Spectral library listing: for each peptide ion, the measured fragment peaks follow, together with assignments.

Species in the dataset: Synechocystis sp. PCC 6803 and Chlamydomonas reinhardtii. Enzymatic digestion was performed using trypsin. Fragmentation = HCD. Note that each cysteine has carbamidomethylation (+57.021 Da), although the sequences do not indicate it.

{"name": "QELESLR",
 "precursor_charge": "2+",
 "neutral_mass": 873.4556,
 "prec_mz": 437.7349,
 "mz_array": [120.081, 125.070, 129.066, 129.102, 130.086, 143.118, 145.061, 147.113, 153.102, 155.118, 158.092, 161.092, 167.081, 171.076, 171.112, 173.055, 173.128, 175.119, 183.113, 185.092, 195.076, 197.129, 201.123, 212.103, 213.087, 215.139, 226.275, 230.113, 240.098, 240.134, 241.082, 242.150, 243.134, 257.161, 258.108, 258.145, 268.129, 271.176, 275.172, 280.165, 284.160, 286.139, 286.674, 288.202, 298.176, 306.671, 308.159, 309.184, 315.202, 326.171, 328.191, 330.166, 337.150, 337.197, 353.180, 353.218, 354.165, 357.223, 358.208, 362.702, 363.203, 371.192, 375.234, 381.212, 388.255, 398.239, 400.204, 419.724, 426.234, 428.729, 444.244, 450.234, 457.274, 472.286, 475.288, 480.257, 482.223, 485.270, 486.266, 504.277, 527.279, 551.244, 554.328, 555.315, 569.254, 572.339, 599.350, 600.340, 612.333, 617.360, 629.358, 655.377, 673.385, 704.394, 707.370, 724.402, 728.394, 742.408, 746.402, 760.417],
 "intensity_array": [30, 26, 63, 125, 74, 63, 44, 147, 27, 34, 81, 29, 85, 55, 90, 26, 343, 412, 160, 92, 171, 39, 234, 338, 166, 84, 247, 144, 241, 63, 146, 75, 95, 96, 73, 193, 36, 32, 170, 56, 112, 28, 236, 83, 69, 38, 48, 34, 46, 30, 203, 42, 35, 35, 45, 26, 50, 26, 38, 52, 54, 29, 813, 56, 184, 40, 30, 87, 150, 999, 29, 26, 35, 52, 163, 58, 51, 30, 294, 890, 40, 30, 55, 36, 32, 800, 50, 47, 94, 969, 39, 30, 266, 34, 106, 36, 57, 42, 209, 515],
 "assignment": ["", "", "", "", "", "", "", "", "", "", "y1-NH3", "", "", "", "", "", "int(SL-CO)", "y1", "int(SL-H2O)", "", "", "", "int(SL)", "", "", "int(EL-CO)", "", "a2", "b2-H2O", "", "b2-NH3", "", "int(EL)", "", "b2", "", "", "y2-NH3", "", "", "", "", "", "y2", "", "", "", "y5++", "", "", "", "int(LES)", "", "", "b3-H2O", "", "b3-NH3", "y3-H2O", "y3-NH3", "", "", "b3", "y3", "", "", "", "", "", "", "p-H2O++", "", "", "", "", "", "", "b4-H2O", "", "y4-H2O", "y4", "", "", "", "", "b5-H2O", "", "y5-H2O", "y5-NH3", "", "y5", "", "", "", "", "", "", "y6-H2O", "", "y6", ""]}
Assignment confidence: 99%

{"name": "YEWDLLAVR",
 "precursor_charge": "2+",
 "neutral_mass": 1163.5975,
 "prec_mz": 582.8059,
 "mz_array": [133.957, 136.075, 159.091, 191.383, 220.032, 226.275, 236.390, 265.118, 287.638, 293.112, 424.208, 458.309, 571.391, 686.416, 708.322, 714.817, 731.305, 872.495, 1001.545],
 "intensity_array": [59, 511, 143, 71, 61, 999, 63, 308, 58, 93, 88, 76, 245, 291, 59, 69, 62, 497, 111],
 "assignment": ["", "Imm-Y", "Imm-W", "", "", "", "", "a2", "", "b2", "", "y4", "y5", "y6", "", "", "", "y7", "y8"]}
Assignment confidence: 99%

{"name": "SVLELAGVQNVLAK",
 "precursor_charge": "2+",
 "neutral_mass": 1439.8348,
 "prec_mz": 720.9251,
 "mz_array": [127.627, 130.087, 137.193, 147.112, 159.113, 173.857, 187.107, 198.223, 201.123, 226.266, 226.282, 243.134, 300.192, 331.232, 337.566, 342.176, 356.216, 386.952, 411.224, 416.659, 429.233, 498.265, 544.344, 672.399, 771.466, 774.949, 828.494, 844.866, 899.528, 1002.574, 1012.610, 1141.648, 1277.684],
 "intensity_array": [104, 118, 103, 131, 562, 95, 683, 141, 179, 504, 642, 439, 250, 193, 109, 135, 218, 107, 131, 112, 205, 198, 145, 192, 222, 108, 889, 114, 999, 120, 500, 256, 121],
 "assignment": ["", "y1-NH3", "", "y1", "a2", "", "b2", "", "y2-NH3", "", "", "int(LE)", "b3", "y3", "", "int(VQN)", "int(LEL)", "", "b4-H2O", "", "b4", "", "y5", "y6", "y7", "", "y8", "", "y9", "", "y10", "y11", ""]}
Assignment confidence: 99%

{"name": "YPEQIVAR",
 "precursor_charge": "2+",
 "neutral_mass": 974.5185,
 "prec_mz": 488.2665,
 "mz_array": [136.076, 144.572, 172.680, 175.119, 185.106, 199.109, 226.269, 226.286, 227.102, 341.494, 380.399, 406.735, 458.310, 472.853, 586.366, 715.407, 812.463, 834.669],
 "intensity_array": [445, 111, 108, 117, 107, 147, 999, 383, 259, 106, 110, 535, 161, 115, 455, 597, 326, 119],
 "assignment": ["Imm-Y", "", "", "y1", "", "int(PE-CO)", "", "", "int(PE)", "", "", "y7++", "y4", "", "y5", "y6", "y7", ""]}
Assignment confidence: 99%